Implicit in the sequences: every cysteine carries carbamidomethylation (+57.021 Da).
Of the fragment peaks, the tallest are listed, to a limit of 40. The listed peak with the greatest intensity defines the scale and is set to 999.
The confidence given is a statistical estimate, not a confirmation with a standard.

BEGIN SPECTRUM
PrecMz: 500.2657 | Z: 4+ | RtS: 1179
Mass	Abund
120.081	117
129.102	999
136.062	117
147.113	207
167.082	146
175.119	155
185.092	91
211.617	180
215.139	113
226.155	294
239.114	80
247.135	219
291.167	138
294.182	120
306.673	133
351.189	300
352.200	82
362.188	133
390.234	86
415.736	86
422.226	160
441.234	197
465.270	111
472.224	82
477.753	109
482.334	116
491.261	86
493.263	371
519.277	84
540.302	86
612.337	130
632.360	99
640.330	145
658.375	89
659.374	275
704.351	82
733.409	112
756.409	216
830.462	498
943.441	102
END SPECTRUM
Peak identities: 120.081 F immonium; 129.102 y1-H2O; 147.113 y1; 211.617 b4++; 215.139 int(TI); 226.155 int(PK); 247.135 b5++; 291.167 y3; 351.189 b3; 362.188 b7-H2O++; 390.234 y4; 415.736 y8++; 422.226 b4; 441.234 int(PTIE); 465.270 a5; 472.224 b9++; 493.263 b5; 519.277 y5; 540.302 int(PTIEV); 612.337 a6; 632.360 y6; 640.330 b6; 733.409 y7; 830.462 y8; 943.441 b9
Putative peptide: RGHAAFTSDPKPTIEVSGK, probability 0.99
Mods: none
Elemental formula: C87H140N26O28
Matched intensity: 73%
Backbone bonds with an ion: 12 of 18
Source protein: Glutathione reductase, mitochondrial (GSR, P00390)
Species: Homo sapiens
Measured neutral mass: 1997.034 Da
Residues whose order the peaks leave open: R1-H3, T7-D9, P10-K11, S17-G18

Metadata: Derived from Homo sapiens. Fragmentation was done with HCD.